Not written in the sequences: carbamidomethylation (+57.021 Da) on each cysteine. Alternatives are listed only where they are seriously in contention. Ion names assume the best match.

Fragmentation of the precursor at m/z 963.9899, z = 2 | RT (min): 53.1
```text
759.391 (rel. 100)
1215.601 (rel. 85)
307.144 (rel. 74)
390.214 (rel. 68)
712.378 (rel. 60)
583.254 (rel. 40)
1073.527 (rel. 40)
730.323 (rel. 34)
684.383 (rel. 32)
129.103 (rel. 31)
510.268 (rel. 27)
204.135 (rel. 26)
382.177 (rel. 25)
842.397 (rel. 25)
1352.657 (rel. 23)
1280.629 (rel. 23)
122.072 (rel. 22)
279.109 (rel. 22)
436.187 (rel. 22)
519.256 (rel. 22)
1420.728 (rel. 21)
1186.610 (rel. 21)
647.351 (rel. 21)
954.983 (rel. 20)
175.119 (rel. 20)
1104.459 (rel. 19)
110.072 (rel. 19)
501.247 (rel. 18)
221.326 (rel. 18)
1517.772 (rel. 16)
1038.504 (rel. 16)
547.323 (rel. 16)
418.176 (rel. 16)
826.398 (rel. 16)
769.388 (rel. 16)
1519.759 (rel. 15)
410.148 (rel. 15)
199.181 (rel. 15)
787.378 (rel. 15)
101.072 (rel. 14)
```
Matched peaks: 101.072 [Q immonium], 110.072 [H immonium], 129.103 [y1-H2O], 199.181 [a2], 204.135 [y2], 390.214 [y3], 501.247 [y4-H2O], 519.256 [y4], 647.351 [y5], 684.383 [a6], 712.378 [b6], 769.388 [b13^2], 842.397 [y14-NH3^2], 954.983 [prec-H2O^2], 1038.504 [b9], 1215.601 [y10], 1280.629 [b11], 1352.657 [y11], 1519.759 [b13-H2O]
Matches:
#1 LLQGYHPNDIEKEWGK: high, 90%
Modified residues: none; Elemental formula: C88H131N23O26; Theoretical neutral mass: 1925.9636 Da; Bond coverage: 7 of 15; Source protein: Dystonin (DST, Q03001); Order taken from the database: L1-Y5, P7-D9, I10-E11, G15-K16

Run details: The sample is from Homo sapiens. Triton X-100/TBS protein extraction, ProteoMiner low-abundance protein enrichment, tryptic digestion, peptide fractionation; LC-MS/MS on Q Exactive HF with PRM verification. Conditions of this sample: material: kidney tissue; method: LC-MS/MS, Q Exactive HF. Digestion protease: trypsin. The method of fragmentation was HCD.